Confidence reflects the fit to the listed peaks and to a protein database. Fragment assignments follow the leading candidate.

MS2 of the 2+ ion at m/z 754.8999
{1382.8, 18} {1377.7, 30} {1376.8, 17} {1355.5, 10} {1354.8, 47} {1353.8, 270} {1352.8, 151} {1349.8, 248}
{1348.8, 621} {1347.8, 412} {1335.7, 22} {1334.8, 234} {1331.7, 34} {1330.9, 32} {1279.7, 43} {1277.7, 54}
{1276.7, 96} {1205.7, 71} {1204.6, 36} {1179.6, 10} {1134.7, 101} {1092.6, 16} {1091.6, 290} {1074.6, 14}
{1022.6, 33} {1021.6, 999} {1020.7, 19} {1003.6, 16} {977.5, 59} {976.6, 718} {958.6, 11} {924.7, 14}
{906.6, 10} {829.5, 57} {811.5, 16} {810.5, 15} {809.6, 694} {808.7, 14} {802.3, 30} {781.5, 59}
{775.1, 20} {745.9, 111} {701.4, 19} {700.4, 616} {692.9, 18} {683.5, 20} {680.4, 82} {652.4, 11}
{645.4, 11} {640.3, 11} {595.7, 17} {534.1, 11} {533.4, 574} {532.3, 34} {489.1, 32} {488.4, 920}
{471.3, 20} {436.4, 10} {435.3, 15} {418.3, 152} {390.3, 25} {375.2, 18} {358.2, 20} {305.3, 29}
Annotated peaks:
488.4: y4
700.4: y6
829.5: y7
976.6: y8
1091.6: y9
418.3: b1
533.4: b2
680.4: b3
809.6: b4
906.6: b5
1021.6: b6
1134.7: b7
1205.7: b8
1334.8: b9
358.2: y3-NH3
683.5: y6-NH3
390.3: a1
781.5: a4
745.9: parent-H2O++
701.4: y6 iso1
810.5: b4 iso1
977.5: y8 iso1
1022.6: b6 iso1
1092.6: y9 iso1
1335.7: b9 iso1
Proposed sequence: [+304.2071]-LDFEPDLAER
Certainty: 99%
Theoretical neutral mass: 1507.7843 Da
Measured neutral mass: 1507.785 Da

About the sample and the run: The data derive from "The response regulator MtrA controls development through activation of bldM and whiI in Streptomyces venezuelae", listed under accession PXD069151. In terms of species, the sample is from Streptomyces venezuelae. Experimental condition: strain: NRRL B-65442; material: mycelium from agar colonies; time: 5 days; mixed channels: wild type and mtrA deletion, each on MYM agar and R2YE agar; genome: NZ_CP018074.1. Enzyme used for proteolysis: trypsin. Which instrument and fragmentation? Orbitrap Eclipse and CID. Fragment m/z values are accurate only to about 0.5.